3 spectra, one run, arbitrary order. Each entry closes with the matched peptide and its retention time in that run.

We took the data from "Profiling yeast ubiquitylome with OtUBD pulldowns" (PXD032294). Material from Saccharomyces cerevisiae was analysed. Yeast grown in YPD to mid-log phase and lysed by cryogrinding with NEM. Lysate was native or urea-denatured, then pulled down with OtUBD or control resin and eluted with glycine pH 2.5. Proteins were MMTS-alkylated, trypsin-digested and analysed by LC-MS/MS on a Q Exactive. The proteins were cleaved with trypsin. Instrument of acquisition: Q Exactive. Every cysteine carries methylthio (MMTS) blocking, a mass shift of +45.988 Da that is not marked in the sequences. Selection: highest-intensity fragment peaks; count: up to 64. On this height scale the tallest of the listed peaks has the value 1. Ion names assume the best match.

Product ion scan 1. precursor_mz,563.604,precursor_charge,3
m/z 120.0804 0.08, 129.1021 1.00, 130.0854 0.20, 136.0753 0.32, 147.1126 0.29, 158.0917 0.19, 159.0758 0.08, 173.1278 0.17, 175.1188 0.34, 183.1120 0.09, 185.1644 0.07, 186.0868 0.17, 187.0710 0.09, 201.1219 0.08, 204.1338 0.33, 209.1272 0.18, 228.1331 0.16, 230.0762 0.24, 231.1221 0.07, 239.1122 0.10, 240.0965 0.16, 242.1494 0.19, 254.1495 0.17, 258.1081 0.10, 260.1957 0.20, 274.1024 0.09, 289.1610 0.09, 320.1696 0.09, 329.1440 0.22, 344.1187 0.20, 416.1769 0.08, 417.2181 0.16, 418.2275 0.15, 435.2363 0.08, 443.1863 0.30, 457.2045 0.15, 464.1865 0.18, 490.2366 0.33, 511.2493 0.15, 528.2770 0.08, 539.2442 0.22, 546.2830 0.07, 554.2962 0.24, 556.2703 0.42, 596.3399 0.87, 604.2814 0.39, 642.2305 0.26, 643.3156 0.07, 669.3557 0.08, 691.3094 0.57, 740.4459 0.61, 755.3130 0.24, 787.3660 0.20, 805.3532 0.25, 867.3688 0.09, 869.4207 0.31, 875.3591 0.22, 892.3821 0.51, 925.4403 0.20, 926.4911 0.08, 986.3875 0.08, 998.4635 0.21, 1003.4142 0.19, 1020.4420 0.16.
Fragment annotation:
158.0917  y_1-NH3
175.1188  y_1
228.1331  b_2
289.1610  y_2
329.1440  int DNV
344.1187  int NDN
443.1863  int NDNV
457.2045  b_4
490.2366  y_4
528.2770  a_5
539.2442  b_5-NH3
556.2703  b_5
604.2814  y_5
669.3557  b_6
691.3094  y_6
805.3532  y_7
875.3591  y_8-NH3
892.3821  y_8
1003.4142  y_9-NH3
1020.4420  y_9
Call: INDNVIQSNSNSNNR [0.99]
RT: 45.6 min

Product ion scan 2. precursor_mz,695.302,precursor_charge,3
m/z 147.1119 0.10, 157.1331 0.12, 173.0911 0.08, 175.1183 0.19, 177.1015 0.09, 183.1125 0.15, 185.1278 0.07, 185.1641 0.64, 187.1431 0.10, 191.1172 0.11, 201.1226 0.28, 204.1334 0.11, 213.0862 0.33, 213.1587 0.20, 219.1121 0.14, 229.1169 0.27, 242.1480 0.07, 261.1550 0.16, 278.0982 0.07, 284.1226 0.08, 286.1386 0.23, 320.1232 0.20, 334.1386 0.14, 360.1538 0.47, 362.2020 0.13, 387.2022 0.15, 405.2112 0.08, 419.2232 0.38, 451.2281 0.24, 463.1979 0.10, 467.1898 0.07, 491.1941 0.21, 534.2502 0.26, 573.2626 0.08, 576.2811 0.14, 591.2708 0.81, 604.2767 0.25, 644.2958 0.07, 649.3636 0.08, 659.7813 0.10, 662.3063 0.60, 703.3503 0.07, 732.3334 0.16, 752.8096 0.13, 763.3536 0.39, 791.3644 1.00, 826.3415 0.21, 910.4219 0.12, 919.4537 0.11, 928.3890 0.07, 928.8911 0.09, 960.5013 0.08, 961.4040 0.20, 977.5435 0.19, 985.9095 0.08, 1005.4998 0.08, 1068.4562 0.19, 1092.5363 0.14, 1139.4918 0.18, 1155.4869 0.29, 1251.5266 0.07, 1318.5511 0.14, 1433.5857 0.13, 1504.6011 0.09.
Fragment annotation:
175.1183  y_1
201.1226  a_2
229.1169  b_2
286.1386  b_3
320.1232  int DGF
334.1386  int FAD
451.2281  y_3
467.1898  int DGFF
659.7813  y_10++
752.8096  y_12++
791.3644  y_6
826.3415  y_13++
919.4537  y_7
928.3890  y_15++
928.8911  y_15++ M+1
985.9095  y_16++
1068.4562  y_8
1155.4869  y_9
1318.5511  y_10
1433.5857  y_11
1504.6011  y_12
Call: IDGFFADYSCKPQDFER [0.99]
RT: 138.8 min

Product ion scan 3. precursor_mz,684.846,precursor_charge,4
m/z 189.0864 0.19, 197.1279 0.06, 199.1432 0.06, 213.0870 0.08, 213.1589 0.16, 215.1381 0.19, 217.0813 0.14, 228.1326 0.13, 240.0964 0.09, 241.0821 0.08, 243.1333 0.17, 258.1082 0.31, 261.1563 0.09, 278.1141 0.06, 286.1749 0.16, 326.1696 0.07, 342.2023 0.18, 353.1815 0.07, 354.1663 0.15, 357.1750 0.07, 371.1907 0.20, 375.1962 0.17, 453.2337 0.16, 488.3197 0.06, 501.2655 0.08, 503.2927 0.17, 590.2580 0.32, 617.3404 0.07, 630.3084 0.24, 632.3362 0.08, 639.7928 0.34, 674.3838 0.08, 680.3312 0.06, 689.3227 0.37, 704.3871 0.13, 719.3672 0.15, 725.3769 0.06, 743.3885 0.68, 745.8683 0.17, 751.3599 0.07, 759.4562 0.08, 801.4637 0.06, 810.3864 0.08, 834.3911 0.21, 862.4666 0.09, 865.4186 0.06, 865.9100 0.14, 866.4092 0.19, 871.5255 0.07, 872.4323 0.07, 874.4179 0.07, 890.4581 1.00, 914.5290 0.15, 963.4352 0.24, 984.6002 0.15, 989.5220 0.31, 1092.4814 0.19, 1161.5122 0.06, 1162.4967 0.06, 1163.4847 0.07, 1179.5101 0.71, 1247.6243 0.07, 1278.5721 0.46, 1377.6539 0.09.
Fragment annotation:
189.0864  a_2
199.1432  int VV
213.1589  int IV
215.1381  int EL-CO
217.0813  b_2
228.1326  int VQ
240.0964  int QE-H2O
243.1333  int EL
258.1082  int QE
261.1563  y_2
286.1749  int VVS
342.2023  int VEL
353.1815  int QEI-H2O
357.1750  int VQE
371.1907  int QEI
375.1962  y_3
501.2655  b_5
503.2927  y_4
590.2580  y_10++
630.3084  b_6
632.3362  y_5
639.7928  y_11++
689.3227  y_12++
719.3672  y_6
725.3769  b_7-H2O
743.3885  b_7
745.8683  y_13++
810.3864  y_14++
834.3911  y_7
862.4666  a_8
865.4186  y_15-H2O++
865.9100  y_15-NH3++
866.4092  y_15-NH3++ M+1
874.4179  y_15++
890.4581  b_8
963.4352  y_8
989.5220  b_9
1092.4814  y_9
1179.5101  y_10
1278.5721  y_11
1377.6539  y_12
Call: DTGKVELFVQEIVVSEEDSEKNNK [0.99]
RT: 150.3 min